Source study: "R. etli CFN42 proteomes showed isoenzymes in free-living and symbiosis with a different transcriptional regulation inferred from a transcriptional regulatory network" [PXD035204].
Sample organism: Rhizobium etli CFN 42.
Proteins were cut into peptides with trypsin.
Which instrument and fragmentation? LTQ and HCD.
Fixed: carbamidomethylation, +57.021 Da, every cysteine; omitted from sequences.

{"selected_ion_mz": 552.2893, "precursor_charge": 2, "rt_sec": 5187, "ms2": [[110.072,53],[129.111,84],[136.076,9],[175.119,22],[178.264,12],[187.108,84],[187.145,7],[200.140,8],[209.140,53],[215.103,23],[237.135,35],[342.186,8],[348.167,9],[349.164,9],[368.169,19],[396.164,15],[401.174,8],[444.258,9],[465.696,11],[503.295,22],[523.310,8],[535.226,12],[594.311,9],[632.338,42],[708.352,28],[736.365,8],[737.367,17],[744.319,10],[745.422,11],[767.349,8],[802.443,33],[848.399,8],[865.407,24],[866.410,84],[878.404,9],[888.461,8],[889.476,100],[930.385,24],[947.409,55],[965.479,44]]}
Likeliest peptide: DVSGLETNLR (0.99)
Modifications: none; Monoisotopic mass: 1102.5619 Da; Matched intensity: 32%; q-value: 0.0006; Taxon: Rhizobium etli; Observed mass: 1102.564 Da
Ions assigned: [(175.119, "y1"), (187.108, "a2"), (215.103, "b2"), (503.295, "y4"), (632.338, "y5"), (745.422, "y6"), (802.443, "y7"), (889.476, "y8")]